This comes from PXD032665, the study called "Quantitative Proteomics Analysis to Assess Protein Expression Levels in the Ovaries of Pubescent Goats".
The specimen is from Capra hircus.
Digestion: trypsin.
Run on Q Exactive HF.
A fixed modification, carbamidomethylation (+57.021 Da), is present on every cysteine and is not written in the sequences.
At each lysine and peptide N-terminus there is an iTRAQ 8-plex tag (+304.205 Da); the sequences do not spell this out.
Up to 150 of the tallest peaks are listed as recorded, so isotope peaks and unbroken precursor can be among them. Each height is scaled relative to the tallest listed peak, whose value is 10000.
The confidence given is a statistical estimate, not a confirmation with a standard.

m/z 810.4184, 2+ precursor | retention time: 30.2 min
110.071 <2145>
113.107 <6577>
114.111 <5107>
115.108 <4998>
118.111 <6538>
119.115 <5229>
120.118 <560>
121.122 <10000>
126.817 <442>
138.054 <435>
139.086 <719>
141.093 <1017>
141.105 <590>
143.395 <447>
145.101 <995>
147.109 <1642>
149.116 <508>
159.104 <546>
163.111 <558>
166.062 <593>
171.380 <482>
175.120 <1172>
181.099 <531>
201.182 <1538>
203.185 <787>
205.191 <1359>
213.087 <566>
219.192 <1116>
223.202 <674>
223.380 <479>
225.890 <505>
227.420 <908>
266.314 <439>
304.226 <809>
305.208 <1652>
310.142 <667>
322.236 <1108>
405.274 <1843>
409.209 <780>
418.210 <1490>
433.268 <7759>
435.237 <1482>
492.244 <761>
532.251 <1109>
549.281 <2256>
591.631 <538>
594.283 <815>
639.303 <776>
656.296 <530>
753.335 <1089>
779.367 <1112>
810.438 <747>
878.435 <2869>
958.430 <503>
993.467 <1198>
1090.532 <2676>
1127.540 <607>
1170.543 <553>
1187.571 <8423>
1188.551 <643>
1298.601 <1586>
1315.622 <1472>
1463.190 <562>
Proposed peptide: QPPDVTENPYR 99%
Modified residues: only the fixed ones; Molecular formula: C64[13C]7H110N19[15N]O23; Calculated mass: 1618.8258 Da; Precursor neutral mass: 1618.822 Da; Order taken from the database: T6-E7, P9-Y10
Interpreted peaks: 121.12 is reporter, 1187.57 is y10+, 433.27 is b1+, 113.11 is reporter, 118.11 is reporter, 119.12 is reporter, 114.11 is reporter, 115.11 is reporter, 878.44 is y7+, 1090.53 is y9+, 549.28 is y4+, 405.27 is a1+, 418.21 is y3-NH3+, 435.24 is y3+, 993.47 is y8+, 175.12 is y1+, 779.37 is y6+, 532.25 is y4-NH3+, 594.28 is y10++, 409.21 is int. PPDV, 639.30 is int. PPDVTE, 310.14 is int. PPD, 213.09 is int. PD, 120.12 is reporter, 1170.54 is y10-NH3+